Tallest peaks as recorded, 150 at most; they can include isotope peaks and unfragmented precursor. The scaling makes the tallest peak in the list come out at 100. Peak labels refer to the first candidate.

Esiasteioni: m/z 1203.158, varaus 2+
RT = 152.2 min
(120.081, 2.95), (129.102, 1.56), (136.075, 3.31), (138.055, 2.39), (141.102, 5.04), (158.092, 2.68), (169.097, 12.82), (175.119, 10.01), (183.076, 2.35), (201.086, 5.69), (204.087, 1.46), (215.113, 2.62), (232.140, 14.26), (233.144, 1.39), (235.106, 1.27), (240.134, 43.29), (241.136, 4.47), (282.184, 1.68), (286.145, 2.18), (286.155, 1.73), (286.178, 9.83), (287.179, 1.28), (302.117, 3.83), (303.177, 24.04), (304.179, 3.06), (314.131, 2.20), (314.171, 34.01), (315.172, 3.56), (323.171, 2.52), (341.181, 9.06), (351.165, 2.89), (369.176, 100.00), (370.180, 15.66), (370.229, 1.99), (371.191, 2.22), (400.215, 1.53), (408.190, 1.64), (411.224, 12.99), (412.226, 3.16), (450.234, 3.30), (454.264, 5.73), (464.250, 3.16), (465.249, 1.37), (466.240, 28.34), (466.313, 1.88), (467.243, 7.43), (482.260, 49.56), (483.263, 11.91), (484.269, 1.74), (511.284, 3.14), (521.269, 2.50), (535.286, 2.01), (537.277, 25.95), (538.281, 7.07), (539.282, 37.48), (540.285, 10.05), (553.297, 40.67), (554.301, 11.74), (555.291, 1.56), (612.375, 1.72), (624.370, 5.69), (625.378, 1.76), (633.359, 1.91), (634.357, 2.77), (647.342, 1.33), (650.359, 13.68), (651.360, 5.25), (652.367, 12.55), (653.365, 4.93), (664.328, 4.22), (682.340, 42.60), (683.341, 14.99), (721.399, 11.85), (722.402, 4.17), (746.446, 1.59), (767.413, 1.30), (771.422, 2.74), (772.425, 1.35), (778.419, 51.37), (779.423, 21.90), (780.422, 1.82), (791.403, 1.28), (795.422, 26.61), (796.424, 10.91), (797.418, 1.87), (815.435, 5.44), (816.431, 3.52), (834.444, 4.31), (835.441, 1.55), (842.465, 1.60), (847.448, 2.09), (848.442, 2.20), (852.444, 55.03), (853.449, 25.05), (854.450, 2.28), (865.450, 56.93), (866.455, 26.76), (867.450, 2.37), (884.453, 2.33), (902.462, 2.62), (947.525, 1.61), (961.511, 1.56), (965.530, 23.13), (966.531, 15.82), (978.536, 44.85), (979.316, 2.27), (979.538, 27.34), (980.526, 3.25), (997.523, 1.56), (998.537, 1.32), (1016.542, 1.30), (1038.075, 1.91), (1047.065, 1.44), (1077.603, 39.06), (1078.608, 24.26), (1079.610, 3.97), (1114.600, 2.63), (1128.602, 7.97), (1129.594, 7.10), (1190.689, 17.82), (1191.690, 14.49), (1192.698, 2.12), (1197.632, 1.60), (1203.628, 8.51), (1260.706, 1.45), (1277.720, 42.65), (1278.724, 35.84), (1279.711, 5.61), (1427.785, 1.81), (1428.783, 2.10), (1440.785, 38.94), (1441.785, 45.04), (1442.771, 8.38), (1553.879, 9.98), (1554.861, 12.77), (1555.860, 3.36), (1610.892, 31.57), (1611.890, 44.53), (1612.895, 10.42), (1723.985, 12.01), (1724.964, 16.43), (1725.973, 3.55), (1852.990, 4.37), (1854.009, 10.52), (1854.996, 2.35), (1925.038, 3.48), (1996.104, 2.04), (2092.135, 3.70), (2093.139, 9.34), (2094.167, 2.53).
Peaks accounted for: 175.12 is y1 +R, 232.14 is y2 +G, 303.18 is y3 +A, 466.24 is y4 +Y, 537.28 is y5 +A, 650.36 is y6 +L, 721.40 is y7 +A, 778.42 is y8 +G, 865.45 is y9 +S, 978.54 is y10 +L, 1077.60 is y11 +V, 1190.69 is y12 +L, 1277.72 is y13 +S, 1440.79 is y14 +Y, 1553.88 is y15 +L, 1610.89 is y16 +G, 1723.99 is y17 +L, 2092.14 is y21, 201.09 is b2 +(+27.99)-TA, 314.17 is b3 +L, 411.22 is b4 +P, 482.26 is b5 +A, 553.30 is b6 +A, 682.34 is b7 +E, 795.42 is b8 +L, 852.44 is b9 +G, 965.53 is b10 +L, 1128.60 is b11 +Y, 1427.79 is b14 +SLV, 158.09 is y1-NH3, 215.11 is y2-NH3, 847.45 is y9-H2O, 961.51 is y10-NH3, 183.08 is b2-H2O, 464.25 is b5-H2O, 535.29 is b6-H2O, 664.33 is b7-H2O, 947.53 is b10-H2O, 286.18 is a3, 454.26 is a5, 141.10 is int PA-CO, 169.10 is int PA, 235.11 is int AY, 240.13 is int PAA, 369.18 is int PAAE, 371.19 is int AELG, 539.28 is int PAAELG, 136.08 is imm Y, 233.14 is y2 iso1, 241.14 is int PAA iso1, 287.18 is a3 iso1, 304.18 is y3 iso1, 315.17 is b3 iso1, 370.18 is int PAAE iso1, 412.23 is b4 iso1, 467.24 is y4 iso1, 483.26 is b5 iso1, 484.27 is b5 iso2, 538.28 is y5 iso1, 540.29 is int PAAELG iso1, 554.30 is b6 iso1, 651.36 is y6 iso1, 683.34 is b7 iso1, 722.40 is y7 iso1, 779.42 is y8 iso1, 780.42 is y8 iso2, 796.42 is b8 iso1, 853.45 is b9 iso1, 854.45 is b9 iso2, 866.46 is y9 iso1, 966.53 is b10 iso1, 979.54 is y10 iso1, 1078.61 is y11 iso1, 1079.61 is y11 iso2, 1191.69 is y12 iso1, 1192.70 is y12 iso2, 1278.72 is y13 iso1, 1428.78 is b14 iso1, 1441.79 is y14 iso1, 1611.89 is y16 iso1, 1612.90 is y16 iso2
Sequences that fit:
1) (+27.99)-TALPAAELGLYSLVLSGALAYAGR: 0.90
Chemical formula: C110H177N27O33; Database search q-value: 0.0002; Protein match: Protein-cysteine N-palmitoyltransferase HHAT-like protein (Hhatl, Q9D1G3); Protein's organism: Mus musculus

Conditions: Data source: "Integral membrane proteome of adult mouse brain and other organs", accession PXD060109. The sample was sourced from Mus musculus. Conditions of this sample: genotype: wild type; material: skeletal muscle; extract: integral membrane fraction (carbonate-extracted); time: adult. The protease used was trypsin.